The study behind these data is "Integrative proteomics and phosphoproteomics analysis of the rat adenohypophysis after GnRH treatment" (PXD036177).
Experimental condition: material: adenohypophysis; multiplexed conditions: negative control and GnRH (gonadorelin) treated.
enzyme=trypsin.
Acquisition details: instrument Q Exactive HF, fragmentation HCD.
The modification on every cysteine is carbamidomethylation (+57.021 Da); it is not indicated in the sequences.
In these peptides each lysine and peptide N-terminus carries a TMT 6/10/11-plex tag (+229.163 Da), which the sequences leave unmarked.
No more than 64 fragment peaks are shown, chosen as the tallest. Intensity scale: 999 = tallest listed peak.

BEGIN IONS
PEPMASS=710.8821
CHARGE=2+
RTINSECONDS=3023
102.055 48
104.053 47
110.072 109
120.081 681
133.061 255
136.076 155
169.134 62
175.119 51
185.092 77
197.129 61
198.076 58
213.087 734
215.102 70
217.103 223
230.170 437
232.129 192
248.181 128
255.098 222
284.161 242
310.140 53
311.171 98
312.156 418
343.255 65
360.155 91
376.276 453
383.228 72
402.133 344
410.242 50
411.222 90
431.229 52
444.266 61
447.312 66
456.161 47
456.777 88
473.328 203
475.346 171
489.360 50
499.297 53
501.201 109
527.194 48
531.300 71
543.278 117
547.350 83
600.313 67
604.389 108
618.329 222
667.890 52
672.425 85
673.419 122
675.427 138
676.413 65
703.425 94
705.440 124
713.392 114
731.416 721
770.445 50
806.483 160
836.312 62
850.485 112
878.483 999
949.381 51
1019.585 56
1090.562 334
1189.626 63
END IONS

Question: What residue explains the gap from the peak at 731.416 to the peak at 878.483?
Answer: gap=147.067; residue=phenylalanine (F); residue mass=147.068

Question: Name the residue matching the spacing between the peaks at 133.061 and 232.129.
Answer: The gap equals 99.068 and corresponds to valine (V), which has a residue mass of 99.068.

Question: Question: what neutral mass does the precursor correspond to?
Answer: Using (m/z − 1.00728) × 2, the mass is 1419.750 Da.

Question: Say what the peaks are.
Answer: 120.081 = imm(F), 133.061 = y1, 215.102 = y2-NH3, 230.170 = whole tag, 232.129 = y2, 312.156 = int(PDV), 360.155 = int(FPD), 411.222 = int(PDVV), 444.266 = b2, 531.300 = b3, 543.278 = y5, 618.329 = b4, 731.416 = b5, 850.485 = a6, 878.483 = b6, 1090.562 = b8, 1189.626 = b9

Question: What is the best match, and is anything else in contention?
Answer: DVSSLFPDVVN
Assignment confidence: 0.99
Alternatives: none

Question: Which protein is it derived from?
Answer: AP-2 complex subunit beta (Ap2b1, P62944), residues 46 to 56.

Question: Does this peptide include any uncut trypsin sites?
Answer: Missed sites: 0.

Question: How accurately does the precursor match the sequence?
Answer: Calculation gives m/z 710.8797, hence an error of +3.4 ppm.

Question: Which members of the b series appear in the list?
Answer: b2, b3, b4, b5, b6, b8 and b9.